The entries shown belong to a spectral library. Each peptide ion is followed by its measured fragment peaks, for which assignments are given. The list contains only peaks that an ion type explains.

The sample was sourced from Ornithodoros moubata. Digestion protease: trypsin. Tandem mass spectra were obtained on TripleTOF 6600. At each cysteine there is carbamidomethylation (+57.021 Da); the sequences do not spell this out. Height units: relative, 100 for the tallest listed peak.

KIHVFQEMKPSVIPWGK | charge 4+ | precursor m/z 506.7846
	110.07 / 3.3 "imm H"
	120.08 / 8.6 "imm F"
	129.10 / 24.9 "y1-H2O"
	147.11 / 2.2 "y1"
	159.09 / 2.9 "imm W"
	185.10 / 2.2 "int(PS)"
	204.13 / 10.4 "y2"
	237.13 / 2.5 "int(HV)"
	341.16 / 4.7 "int(PWG)"
	362.22 / 6.6 "b3-NH3"
	379.25 / 8.0 "b3"
	385.22 / 2.2 "y7-NH3++"
	390.22 / 12.9 "y3"
	412.26 / 4.1 "int(KPSV)"
	461.28 / 3.6 "b4-NH3"
	469.26 / 4.4 "y4-H2O"
	478.31 / 8.0 "b4"
	487.27 / 100.0 "y4"
	600.34 / 4.7 "y5"
	608.36 / 2.6 "b5-NH3"
	625.37 / 3.6 "b5"
	699.40 / 3.3 "y6"
	703.89 / 2.9 "b12-H2O++"
	712.89 / 9.1 "b12++"
	753.46 / 2.9 "b6"
	769.43 / 2.5 "b13++"
	786.46 / 3.3 "y7"
	854.49 / 2.2 "a7"
	865.44 / 1.5 "b7-NH3"
	882.48 / 3.6 "b7"
	883.51 / 19.7 "y8"
	948.48 / 3.3 "y16++"
	996.50 / 6.1 "b8-NH3"
	1011.58 / 1.5 "y9"
	1013.52 / 14.6 "b8"
	1124.62 / 2.6 "b9-NH3"
	1141.59 / 4.4 "b9"
	1307.67 / 2.6 "b11-H2O"
	1399.75 / 4.3 "y12"
	1407.74 / 9.5 "b12-NH3"
Reliability: confident, 99%

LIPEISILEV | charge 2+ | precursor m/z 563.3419
	102.05 / 21.2 "imm E"
	118.09 / 44.2 "y1"
	199.11 / 3.0 "int(PE-CO)"
	199.18 / 100.0 "a2"
	201.13 / 6.9 "int(IS)"
	215.14 / 4.9 "int(EI-CO)"
	227.10 / 30.3 "int(PE)"
	227.18 / 33.9 "b2"
	229.12 / 70.2 "y2-H2O"
	243.13 / 21.0 "int(EI)"
	247.13 / 20.0 "y2"
	314.21 / 14.9 "int(ISI)"
	340.19 / 46.5 "int(IPE)"
	360.22 / 9.1 "y3"
	427.22 / 24.3 "int(PEIS)"
	443.25 / 6.1 "int(EISI)"
	453.27 / 15.9 "b4"
	540.30 / 77.9 "int(PEISI)"
	566.35 / 9.9 "b5"
	625.40 / 11.6 "a6"
	626.39 / 1.6 "a6 M+1"
	635.38 / 30.3 "b6-H2O"
	653.38 / 73.7 "b6"
	748.46 / 27.6 "b7-H2O"
	766.48 / 32.4 "b7"
	861.53 / 3.0 "b8-H2O"
	879.54 / 19.8 "b8"
	881.49 / 3.9 "y8-H2O"
	882.51 / 1.5 "y8-H2O M+1"
	899.51 / 46.0 "y8"
	1008.58 / 5.9 "b9"
Reliability: confident, 99%

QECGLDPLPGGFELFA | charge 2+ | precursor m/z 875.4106
	101.07 / 2.0 "a1"
	120.08 / 34.3 "imm F"
	212.11 / 7.4 "int(PGG)"
	233.17 / 6.7 "int(LF-CO)"
	237.12 / 22.7 "y2"
	258.10 / 2.6 "b2"
	261.16 / 4.0 "int(LF)"
	334.14 / 6.2 "int(GFE)"
	359.18 / 8.6 "int(PGGF)"
	390.21 / 4.0 "int(FEL)"
	401.11 / 4.8 "b3-NH3"
	418.15 / 5.3 "b3"
	446.17 / 8.4 "int(CGLD)"
	458.13 / 4.0 "b4-NH3"
	475.17 / 3.3 "b4"
	488.21 / 50.8 "int(PGGFE)"
	560.25 / 3.3 "a5"
	571.23 / 6.8 "b5-NH3"
	588.24 / 6.2 "b5"
	601.30 / 28.9 "int(PGGFEL)"
	685.27 / 14.7 "b6-H2O"
	686.24 / 9.3 "b6-NH3"
	703.27 / 12.0 "b6"
	800.34 / 3.9 "b7"
	837.42 / 77.5 "y8"
	895.39 / 9.6 "b8-H2O"
	913.41 / 100.0 "b8"
	1010.45 / 3.3 "b9"
	1047.54 / 8.6 "y10"
	1049.49 / 2.6 "b10-H2O"
	1106.50 / 2.6 "b11-H2O"
	1124.49 / 5.4 "b11"
	1162.56 / 3.6 "y11"
	1271.58 / 3.3 "b12"
	1382.62 / 2.6 "b13-H2O"
	1400.61 / 20.8 "b13"
	1495.66 / 3.3 "b14-H2O"
Reliability: confident, 99%

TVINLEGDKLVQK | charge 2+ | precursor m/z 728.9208
	101.07 / 1.8 "imm Q"
	129.10 / 7.7 "y1-H2O"
	147.11 / 4.9 "y1"
	173.13 / 16.1 "a2"
	201.12 / 23.6 "b2"
	228.14 / 8.2 "int(IN)"
	257.16 / 2.7 "y2-H2O"
	258.14 / 4.0 "y2-NH3"
	275.17 / 4.8 "y2"
	314.21 / 6.2 "b3"
	357.18 / 2.4 "int(NLE)"
	374.24 / 4.7 "y3"
	410.25 / 1.6 "b4-H2O"
	414.20 / 1.6 "int(NLEG)"
	428.25 / 4.3 "b4"
	487.32 / 2.5 "y4"
	541.34 / 6.3 "b5"
	615.42 / 5.2 "y5"
	653.36 / 2.1 "b6-NH3"
	787.47 / 17.8 "y7"
	842.42 / 2.9 "b8"
	899.49 / 2.7 "y8-NH3"
	916.51 / 25.5 "y8"
	1029.59 / 17.0 "y9"
	1083.60 / 6.2 "b10"
	1126.61 / 7.9 "y10-NH3"
	1143.64 / 23.5 "y10"
	1182.67 / 9.3 "b11"
	1239.69 / 2.5 "y11-NH3"
	1256.72 / 40.8 "y11"
	1310.73 / 6.4 "b12"
	1456.84 / 100.0 "p"
Reliability: confident, 99%

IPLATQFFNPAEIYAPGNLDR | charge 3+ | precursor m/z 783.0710
	102.05 / 10.3 "imm E"
	120.08 / 20.6 "imm F"
	136.07 / 29.3 "imm Y"
	175.12 / 6.1 "y1"
	298.14 / 30.9 "int(PAE)"
	336.18 / 17.0 "y6++"
	411.22 / 9.3 "int(PAEI)"
	517.29 / 17.7 "y4"
	574.28 / 8.8 "y5"
	624.37 / 10.2 "b6"
	671.35 / 94.8 "y6"
	742.39 / 51.2 "y7"
	853.41 / 8.1 "y15-H2O++"
	905.44 / 100.0 "y8"
	906.46 / 1.9 "y8 M+1"
	918.51 / 12.3 "b8"
	1018.52 / 38.5 "y9"
	1032.55 / 99.5 "b9"
	1147.59 / 20.5 "y10"
	1200.63 / 12.4 "b11"
	1315.65 / 8.1 "y12"
	1329.66 / 38.4 "b12"
Reliability: confident, 99%